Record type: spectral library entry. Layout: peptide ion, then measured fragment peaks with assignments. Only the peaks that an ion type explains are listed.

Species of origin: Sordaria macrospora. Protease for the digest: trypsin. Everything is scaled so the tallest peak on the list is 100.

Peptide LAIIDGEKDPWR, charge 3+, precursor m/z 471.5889
    157.134  55 <a2>
    175.119  13 <y1>
    185.128  34 <b2>
    199.180  30 <internal II-CO>
    201.123  3 <internal ID-CO>
    227.175  7 <internal II>
    229.117  3 <internal ID>
    298.213  3 <b3>
    351.191  3 <y5^2>
    430.193  7 <internal DGEK>
    441.222  3 <y3-NH3>
    458.251  100 <y3>
    501.734  24 <y8^2>
    549.276  4 <y9-H2O^2>
    558.278  29 <y9^2>
    573.277  12 <y4>
    650.336  18 <y11^2>
    701.374  12 <y5>
    830.415  4 <y6>
    887.437  48 <y7>
    984.454  3 <y8-H2O>
    985.429  3 <y8-NH3>
    1002.460  55 <y8>
    1115.549  17 <y9>
    1228.625  37 <y10>
Conf.: 0.99

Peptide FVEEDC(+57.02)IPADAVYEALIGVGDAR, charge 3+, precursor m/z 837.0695
    175.119  6 <y1>
    219.150  7 <a2>
    246.156  55 <y2>
    247.143  3 <b2>
    263.139  3 <internal VY>
    265.119  3 <internal YE-CO>
    284.125  19 <internal PAD>
    293.112  20 <internal YE>
    355.161  14 <internal PADA>
    361.183  9 <y3>
    364.150  9 <internal YEA>
    376.187  3 <b3>
    418.204  16 <y4>
    454.230  7 <internal PADAV>
    505.230  3 <b4>
    517.273  19 <y5>
    557.267  3 <y6-NH3>
    574.294  100 <y6>
    617.292  5 <internal PADAVY>
    620.255  5 <b5>
    687.378  56 <y7>
    780.283  9 <b6>
    800.463  26 <y8>
    865.372  5 <a7>
    871.501  26 <y9>
    875.367  4 <b7-H2O>
    893.368  47 <b7>
    1000.540  14 <y10>
    1163.603  29 <y11>
    1176.488  3 <b10>
    1247.517  30 <b11>
    1346.581  27 <b12>
Conf.: 0.99